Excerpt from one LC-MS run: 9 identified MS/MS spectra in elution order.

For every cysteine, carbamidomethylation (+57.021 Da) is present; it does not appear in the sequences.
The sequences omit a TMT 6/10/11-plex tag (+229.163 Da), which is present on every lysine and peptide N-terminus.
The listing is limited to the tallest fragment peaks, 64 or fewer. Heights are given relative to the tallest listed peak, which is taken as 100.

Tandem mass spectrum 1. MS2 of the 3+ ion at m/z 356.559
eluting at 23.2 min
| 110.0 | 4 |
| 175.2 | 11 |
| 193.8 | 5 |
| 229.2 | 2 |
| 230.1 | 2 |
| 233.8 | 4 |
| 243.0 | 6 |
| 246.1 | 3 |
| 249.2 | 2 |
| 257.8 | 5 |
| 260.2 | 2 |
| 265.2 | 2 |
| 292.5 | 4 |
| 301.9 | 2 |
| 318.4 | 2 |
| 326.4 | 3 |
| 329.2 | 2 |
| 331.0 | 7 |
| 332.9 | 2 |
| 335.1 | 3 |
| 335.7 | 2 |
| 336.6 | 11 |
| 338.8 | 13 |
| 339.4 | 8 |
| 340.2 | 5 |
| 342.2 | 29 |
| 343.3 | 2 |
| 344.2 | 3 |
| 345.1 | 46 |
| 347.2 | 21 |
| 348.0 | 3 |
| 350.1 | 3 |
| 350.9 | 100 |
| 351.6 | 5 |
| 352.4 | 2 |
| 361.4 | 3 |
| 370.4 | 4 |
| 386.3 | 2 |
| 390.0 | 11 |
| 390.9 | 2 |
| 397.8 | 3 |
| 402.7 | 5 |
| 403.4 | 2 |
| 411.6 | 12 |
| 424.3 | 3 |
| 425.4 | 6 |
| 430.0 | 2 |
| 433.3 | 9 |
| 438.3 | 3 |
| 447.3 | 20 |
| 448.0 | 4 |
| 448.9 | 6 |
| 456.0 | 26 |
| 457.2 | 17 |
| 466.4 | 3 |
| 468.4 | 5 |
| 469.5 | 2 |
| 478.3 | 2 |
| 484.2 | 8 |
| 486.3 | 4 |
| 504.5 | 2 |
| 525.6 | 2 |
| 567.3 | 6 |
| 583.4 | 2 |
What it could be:
  RVVHTAR	high, 99%
Calculated monoisotopic mass: 1066.6563 Da | Protein: Nucleolar MIF4G domain-containing protein 1 (PAPYR_12533, A0ABQ8U1R6) | Location: 597-603
Annotation: 175.2 [y1]; 246.1 [y2]; 347.2 [y3]; 484.2 [y4]; 583.4 [y5]; 342.2 [y6++]; 386.3 [b1]; 411.6 [b5++]; 447.3 [b6++]; 350.9 [precursor-H2O+++]; 110.0 [imm(H)]

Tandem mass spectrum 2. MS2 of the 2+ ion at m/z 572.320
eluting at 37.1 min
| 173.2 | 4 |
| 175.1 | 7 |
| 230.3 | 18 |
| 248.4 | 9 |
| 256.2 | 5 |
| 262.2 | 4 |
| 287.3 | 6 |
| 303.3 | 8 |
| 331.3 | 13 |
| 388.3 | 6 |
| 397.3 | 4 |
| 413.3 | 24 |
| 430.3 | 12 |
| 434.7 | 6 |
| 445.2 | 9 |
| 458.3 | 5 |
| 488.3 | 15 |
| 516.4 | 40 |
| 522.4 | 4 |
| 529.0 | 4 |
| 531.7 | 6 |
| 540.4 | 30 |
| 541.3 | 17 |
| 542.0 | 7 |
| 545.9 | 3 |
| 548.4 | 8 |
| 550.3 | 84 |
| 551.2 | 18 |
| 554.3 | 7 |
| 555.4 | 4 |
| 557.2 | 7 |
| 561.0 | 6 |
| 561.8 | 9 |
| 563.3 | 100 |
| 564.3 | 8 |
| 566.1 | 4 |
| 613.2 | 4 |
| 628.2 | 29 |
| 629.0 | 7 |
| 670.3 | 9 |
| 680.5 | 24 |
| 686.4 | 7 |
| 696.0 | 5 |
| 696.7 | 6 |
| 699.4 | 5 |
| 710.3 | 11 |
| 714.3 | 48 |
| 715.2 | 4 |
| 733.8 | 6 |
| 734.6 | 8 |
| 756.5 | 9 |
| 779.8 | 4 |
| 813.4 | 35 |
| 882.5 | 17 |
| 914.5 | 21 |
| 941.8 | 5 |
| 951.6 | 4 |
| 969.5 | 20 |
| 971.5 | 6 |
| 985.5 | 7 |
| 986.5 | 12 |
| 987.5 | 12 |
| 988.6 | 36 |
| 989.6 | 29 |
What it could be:
  TGGAPTPASR	high, 99%
Calculated monoisotopic mass: 1142.6247 Da | Protein: Pre-rRNA-processing protein TSR1 (PAPYR_7241, A0ABQ8UDH2) | Location: 631-640
Annotation: 175.1 [y1]; 262.2 [y2]; 430.3 [y4]; 628.2 [y6]; 699.4 [y7]; 756.5 [y8]; 813.4 [y9]; 331.3 [b1]; 388.3 [b2]; 445.2 [b3]; 516.4 [b4]; 613.2 [b5]; 714.3 [b6]; 882.5 [b8]; 969.5 [b9]; 413.3 [y4-NH3]; 951.6 [b9-H2O]; 303.3 [a1]; 488.3 [a4]; 686.4 [a6]; 563.3 [precursor-H2O++]; 715.2 [b6 iso1]

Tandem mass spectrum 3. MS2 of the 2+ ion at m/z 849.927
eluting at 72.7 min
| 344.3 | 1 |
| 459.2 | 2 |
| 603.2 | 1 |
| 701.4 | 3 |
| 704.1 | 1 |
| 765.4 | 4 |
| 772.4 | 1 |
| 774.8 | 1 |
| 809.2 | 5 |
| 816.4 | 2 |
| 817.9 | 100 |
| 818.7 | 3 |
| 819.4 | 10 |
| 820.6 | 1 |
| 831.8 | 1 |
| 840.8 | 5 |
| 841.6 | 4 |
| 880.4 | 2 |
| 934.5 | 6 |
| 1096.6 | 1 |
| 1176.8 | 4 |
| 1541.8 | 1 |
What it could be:
  NMQTDDLEM(ox)K	high, 99%
Calculated monoisotopic mass: 1697.8370 Da | Protein: Adaptor protein complex 1/2 (AP-1/2) (PAPYR_2423, A0ABQ8UQC8) | Location: 58-67
Annotation: 765.4 [y4]; 880.4 [y5]; 344.3 [b1]; 819.4 [b5]; 934.5 [b6]; 1176.8 [b8]; 840.8 [precursor-H2O++]; 820.6 [b5 iso1]

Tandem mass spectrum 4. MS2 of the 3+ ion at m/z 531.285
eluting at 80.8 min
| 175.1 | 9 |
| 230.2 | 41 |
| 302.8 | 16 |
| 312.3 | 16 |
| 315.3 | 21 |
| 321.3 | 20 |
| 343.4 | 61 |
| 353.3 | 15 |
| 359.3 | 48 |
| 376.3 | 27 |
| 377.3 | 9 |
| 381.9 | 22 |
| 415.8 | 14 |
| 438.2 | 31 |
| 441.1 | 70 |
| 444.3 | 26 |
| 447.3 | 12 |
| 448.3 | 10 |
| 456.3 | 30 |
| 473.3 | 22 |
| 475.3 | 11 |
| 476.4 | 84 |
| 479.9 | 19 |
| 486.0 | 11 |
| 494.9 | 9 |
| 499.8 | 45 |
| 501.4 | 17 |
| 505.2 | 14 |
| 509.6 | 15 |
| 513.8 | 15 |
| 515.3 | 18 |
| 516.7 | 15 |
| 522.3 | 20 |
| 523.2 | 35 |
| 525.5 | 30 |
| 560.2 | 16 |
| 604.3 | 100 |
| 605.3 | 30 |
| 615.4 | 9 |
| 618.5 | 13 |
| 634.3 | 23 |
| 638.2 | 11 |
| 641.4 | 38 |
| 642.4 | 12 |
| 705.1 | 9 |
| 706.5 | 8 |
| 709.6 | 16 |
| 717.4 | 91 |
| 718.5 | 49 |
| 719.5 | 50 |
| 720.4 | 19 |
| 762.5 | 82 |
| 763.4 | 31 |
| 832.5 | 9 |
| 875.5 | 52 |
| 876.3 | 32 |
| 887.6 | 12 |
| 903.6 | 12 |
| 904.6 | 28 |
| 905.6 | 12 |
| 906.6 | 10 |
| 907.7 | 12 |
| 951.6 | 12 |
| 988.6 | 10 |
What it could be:
  FQEAGIIYEHR	high, 99%
Calculated monoisotopic mass: 1590.8357 Da | Protein: Isocitrate dehydrogenase [NADP] (PAPYR_1538, A0ABQ8USP9) | Location: 240-250
Annotation: 175.1 [y1]; 312.3 [y2]; 441.1 [y3]; 604.3 [y4]; 302.8 [y4++]; 717.4 [y5]; 359.3 [y5++]; 415.8 [y6++]; 887.6 [y7]; 444.3 [y7++]; 479.9 [y8++]; 505.2 [b2]; 634.3 [b3]; 762.5 [b5]; 381.9 [b5++]; 875.5 [b6]; 438.2 [b6++]; 988.6 [b7]; 494.9 [b7++]; 709.6 [b10++]; 486.0 [b7-H2O++]; 525.5 [precursor-H2O+++]; 605.3 [y4 iso1]; 718.5 [y5 iso1]; 763.4 [b5 iso1]; 876.3 [b6 iso1]

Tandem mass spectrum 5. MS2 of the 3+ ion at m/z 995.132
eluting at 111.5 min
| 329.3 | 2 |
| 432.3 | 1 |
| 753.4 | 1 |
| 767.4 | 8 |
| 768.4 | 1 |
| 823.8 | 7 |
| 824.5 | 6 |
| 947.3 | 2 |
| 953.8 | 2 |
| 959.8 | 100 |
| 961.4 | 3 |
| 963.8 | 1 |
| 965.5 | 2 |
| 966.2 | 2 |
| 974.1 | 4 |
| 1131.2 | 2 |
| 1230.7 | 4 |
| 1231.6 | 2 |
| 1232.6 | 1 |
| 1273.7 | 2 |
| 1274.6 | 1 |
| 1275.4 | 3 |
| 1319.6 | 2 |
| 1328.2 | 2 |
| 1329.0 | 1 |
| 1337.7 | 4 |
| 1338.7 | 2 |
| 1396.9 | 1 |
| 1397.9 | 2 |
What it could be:
  VPGPVVECDVDHIPADM(ox)EACDIGSR	fairly high, 90%
Calculated monoisotopic mass: 2982.3724 Da | Protein: Phosphoglycerate kinase (PGK, A0SNX2) | Location: 278-302
Annotation: 1337.7 [y12]; 767.4 [b12++]; 1338.7 [y12 iso1]

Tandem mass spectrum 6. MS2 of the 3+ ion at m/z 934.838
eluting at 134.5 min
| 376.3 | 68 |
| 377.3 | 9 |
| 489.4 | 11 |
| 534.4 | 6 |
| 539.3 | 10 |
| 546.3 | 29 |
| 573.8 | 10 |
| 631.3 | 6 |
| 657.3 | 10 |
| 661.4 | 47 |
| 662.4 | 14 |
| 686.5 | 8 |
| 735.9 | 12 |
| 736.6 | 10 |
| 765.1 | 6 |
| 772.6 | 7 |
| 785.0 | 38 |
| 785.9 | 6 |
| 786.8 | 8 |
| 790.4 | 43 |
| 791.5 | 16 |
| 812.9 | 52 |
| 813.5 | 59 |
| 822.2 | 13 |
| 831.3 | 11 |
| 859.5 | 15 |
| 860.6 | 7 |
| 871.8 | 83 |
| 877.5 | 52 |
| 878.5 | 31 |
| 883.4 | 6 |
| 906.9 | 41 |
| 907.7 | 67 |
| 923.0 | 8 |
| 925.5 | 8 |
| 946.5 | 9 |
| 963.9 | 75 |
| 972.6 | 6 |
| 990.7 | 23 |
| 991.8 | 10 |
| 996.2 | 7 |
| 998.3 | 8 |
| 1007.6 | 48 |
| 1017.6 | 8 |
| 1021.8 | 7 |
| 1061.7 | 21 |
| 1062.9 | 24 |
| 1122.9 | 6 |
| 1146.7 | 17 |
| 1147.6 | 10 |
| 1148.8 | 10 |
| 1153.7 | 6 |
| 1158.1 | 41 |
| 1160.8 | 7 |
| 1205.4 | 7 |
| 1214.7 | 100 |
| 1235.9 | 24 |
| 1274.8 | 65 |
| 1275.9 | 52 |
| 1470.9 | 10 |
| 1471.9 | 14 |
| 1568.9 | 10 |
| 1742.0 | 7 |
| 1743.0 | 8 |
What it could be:
  CQLSLDAEQPVTAVALSEDGLK	high, 99%
Calculated monoisotopic mass: 2801.4887 Da | Protein: Pre-mRNA-splicing factor cwf17 (PAPYR_1948, A0ABQ8UST0) | Location: 188-209
Annotation: 376.3 [y1]; 489.4 [y2]; 546.3 [y3]; 661.4 [y4]; 790.4 [y5]; 877.5 [y6]; 990.7 [y7]; 1061.7 [y8]; 1160.8 [y9]; 765.1 [y13++]; 631.3 [b3]; 831.3 [b5]; 946.5 [b6]; 1017.6 [b7]; 1146.7 [b8]; 573.8 [b8++]; 1274.8 [b9]; 686.5 [b10++]; 1470.9 [b11]; 735.9 [b11++]; 786.8 [b12++]; 822.2 [b13++]; 1742.0 [b14]; 871.8 [b14++]; 906.9 [b15++]; 963.9 [b16++]; 1158.1 [b20++]; 859.5 [y6-H2O]; 972.6 [y7-H2O]; 812.9 [b13-H2O++]; 998.3 [b17-H2O++]; 1148.8 [b20-H2O++]; 377.3 [y1 iso1]; 662.4 [y4 iso1]; 791.5 [y5 iso1]; 878.5 [y6 iso1]; 991.8 [y7 iso1]; 1147.6 [b8 iso1]; 1275.9 [b9 iso1]; 1743.0 [b14 iso1]

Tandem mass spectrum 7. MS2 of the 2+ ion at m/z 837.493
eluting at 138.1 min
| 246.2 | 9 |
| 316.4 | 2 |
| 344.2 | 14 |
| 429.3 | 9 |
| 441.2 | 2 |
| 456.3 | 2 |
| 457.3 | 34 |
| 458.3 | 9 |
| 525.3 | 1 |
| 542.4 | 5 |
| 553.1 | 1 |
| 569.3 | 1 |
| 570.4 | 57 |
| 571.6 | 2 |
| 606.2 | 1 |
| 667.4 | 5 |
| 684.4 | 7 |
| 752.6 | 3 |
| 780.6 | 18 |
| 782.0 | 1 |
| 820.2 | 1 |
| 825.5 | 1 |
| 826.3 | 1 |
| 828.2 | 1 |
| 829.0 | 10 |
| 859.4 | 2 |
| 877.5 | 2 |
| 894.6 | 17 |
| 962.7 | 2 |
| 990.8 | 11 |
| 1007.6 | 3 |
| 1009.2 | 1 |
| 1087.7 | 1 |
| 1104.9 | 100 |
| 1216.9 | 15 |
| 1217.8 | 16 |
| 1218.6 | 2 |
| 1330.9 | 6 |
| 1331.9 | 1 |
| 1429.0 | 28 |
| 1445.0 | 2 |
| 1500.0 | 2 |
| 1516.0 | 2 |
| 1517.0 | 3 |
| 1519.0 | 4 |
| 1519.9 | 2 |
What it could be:
  NLLPLPLPEPDAR	high, 99%
Calculated monoisotopic mass: 1672.9715 Da | Protein: THO complex subunit 2 (PAPYR_1167, A0ABQ8US96) | Location: 645-657
Annotation: 246.2 [y2]; 458.3 [y4]; 684.4 [y6]; 894.6 [y8]; 1007.6 [y9]; 1104.9 [y10]; 1217.8 [y11]; 1330.9 [y12]; 344.2 [b1]; 457.3 [b2]; 570.4 [b3]; 667.4 [b4]; 780.6 [b5]; 990.8 [b7]; 1216.9 [b9]; 1429.0 [b11]; 1500.0 [b12]; 316.4 [a1]; 429.3 [a2]; 542.4 [a3]; 752.6 [a5]; 571.6 [b3 iso1]; 1218.6 [y11 iso1]; 1331.9 [y12 iso1]

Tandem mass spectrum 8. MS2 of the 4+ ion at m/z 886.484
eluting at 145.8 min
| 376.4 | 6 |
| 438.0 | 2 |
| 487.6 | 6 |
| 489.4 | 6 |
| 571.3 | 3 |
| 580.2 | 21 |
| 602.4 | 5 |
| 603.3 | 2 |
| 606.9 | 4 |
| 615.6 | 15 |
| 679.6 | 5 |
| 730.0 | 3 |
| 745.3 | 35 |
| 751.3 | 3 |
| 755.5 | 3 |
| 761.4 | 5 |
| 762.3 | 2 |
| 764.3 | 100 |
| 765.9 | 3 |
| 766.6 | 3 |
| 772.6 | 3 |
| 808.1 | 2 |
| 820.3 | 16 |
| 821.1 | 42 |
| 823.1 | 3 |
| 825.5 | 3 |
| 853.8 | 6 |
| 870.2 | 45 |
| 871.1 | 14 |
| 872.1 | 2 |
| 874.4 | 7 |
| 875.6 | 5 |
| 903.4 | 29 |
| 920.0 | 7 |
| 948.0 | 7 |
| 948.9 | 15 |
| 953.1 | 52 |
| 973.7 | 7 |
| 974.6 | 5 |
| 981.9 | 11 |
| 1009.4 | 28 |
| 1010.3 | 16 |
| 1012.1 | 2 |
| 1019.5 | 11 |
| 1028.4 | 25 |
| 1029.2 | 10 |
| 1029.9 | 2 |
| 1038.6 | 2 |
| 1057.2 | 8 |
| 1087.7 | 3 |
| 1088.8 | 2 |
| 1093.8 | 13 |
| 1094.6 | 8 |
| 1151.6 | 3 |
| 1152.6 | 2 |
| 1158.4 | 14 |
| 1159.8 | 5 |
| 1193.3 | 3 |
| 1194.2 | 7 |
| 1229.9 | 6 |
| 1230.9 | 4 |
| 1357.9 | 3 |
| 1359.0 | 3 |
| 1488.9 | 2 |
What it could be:
  LTTSEIVNAAQMCGVVIPRPEADQMLLK	high, 99%
Calculated monoisotopic mass: 3541.9076 Da | Protein: HECT E3 ubiquitin ligase (PAPYR_1323, A0ABQ8UTH5) | Location: 4949-4976
Annotation: 376.4 [y1]; 489.4 [y2]; 602.4 [y3]; 764.3 [y11++]; 820.3 [y12++]; 870.2 [y13++]; 948.0 [y15++]; 1028.4 [y16++]; 1093.8 [y17++]; 1193.3 [y19++]; 761.4 [b5]; 874.4 [b6]; 973.7 [b7]; 1087.7 [b8]; 1229.9 [b10]; 615.6 [b10++]; 1357.9 [b11]; 1488.9 [b12]; 745.3 [b12++]; 903.4 [b15++]; 1009.4 [b17++]; 580.2 [b9++ or y8-H2O++]; 1019.5 [y16-NH3++ or y16-H2O++]; 603.3 [y3 iso1]; 762.3 [b5 iso1]; 974.6 [b7 iso1]; 1088.8 [b8 iso1]; 1230.9 [b10 iso1]; 1359.0 [b11 iso1]

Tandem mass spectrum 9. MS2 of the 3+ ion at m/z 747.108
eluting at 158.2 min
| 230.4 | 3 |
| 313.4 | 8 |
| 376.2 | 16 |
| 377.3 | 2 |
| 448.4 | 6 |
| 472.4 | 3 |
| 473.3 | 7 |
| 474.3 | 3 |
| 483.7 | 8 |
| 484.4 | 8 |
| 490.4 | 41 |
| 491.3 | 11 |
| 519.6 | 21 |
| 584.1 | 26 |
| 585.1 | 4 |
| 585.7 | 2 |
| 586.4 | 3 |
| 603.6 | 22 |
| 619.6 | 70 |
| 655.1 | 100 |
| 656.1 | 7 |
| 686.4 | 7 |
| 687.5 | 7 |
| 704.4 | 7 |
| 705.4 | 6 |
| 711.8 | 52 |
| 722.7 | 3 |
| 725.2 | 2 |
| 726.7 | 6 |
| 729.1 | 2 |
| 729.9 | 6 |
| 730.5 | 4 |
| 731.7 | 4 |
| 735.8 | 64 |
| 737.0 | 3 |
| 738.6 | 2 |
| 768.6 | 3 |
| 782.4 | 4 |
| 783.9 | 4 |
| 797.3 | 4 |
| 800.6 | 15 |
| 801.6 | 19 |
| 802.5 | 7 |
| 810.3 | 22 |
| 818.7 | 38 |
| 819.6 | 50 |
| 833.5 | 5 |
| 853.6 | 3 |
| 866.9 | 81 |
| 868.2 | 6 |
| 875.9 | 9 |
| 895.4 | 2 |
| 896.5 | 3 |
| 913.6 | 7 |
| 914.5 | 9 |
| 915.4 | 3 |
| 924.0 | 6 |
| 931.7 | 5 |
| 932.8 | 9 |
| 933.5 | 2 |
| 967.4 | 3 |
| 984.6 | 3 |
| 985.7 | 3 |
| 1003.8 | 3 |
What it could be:
  AAEPAIIAAEAALNTLNK	fairly high, 90%
Calculated monoisotopic mass: 2238.2989 Da | Protein: Dynein heavy chain 17 (PAPYR_7802, A0ABQ8UEL3) | Location: 3379-3396
Annotation: 376.2 [y1]; 490.4 [y2]; 603.6 [y3]; 704.4 [y4]; 818.7 [y5]; 931.7 [y6]; 519.6 [b9++]; 584.1 [b10++]; 619.6 [b11++]; 655.1 [b12++]; 711.8 [b13++]; 875.9 [b16++]; 932.8 [b17++]; 800.6 [y5-H2O]; 801.6 [y5-NH3]; 914.5 [y6-NH3]; 985.7 [y7-NH3]; 810.3 [b15-H2O++]; 866.9 [b16-H2O++]; 377.3 [y1 iso1]; 491.3 [y2 iso1]; 802.5 [y5-NH3 iso1]; 915.4 [y6-NH3 iso1]

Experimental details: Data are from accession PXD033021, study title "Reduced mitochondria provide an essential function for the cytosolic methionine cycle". Species: Paratrimastix pyriformis. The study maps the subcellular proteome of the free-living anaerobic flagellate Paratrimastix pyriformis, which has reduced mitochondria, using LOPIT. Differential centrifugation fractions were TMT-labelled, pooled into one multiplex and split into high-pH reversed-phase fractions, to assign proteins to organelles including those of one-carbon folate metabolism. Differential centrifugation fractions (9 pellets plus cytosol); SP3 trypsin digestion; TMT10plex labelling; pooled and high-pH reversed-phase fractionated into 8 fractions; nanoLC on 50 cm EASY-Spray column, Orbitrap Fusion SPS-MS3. Experimental condition: material: cells; tmt channels: differential centrifugation subcellular fractions (LOPIT). Digestion protease: trypsin. The spectra come from Orbitrap Fusion, and fragmentation was by CID. Fragment m/z values are accurate only to about 0.5.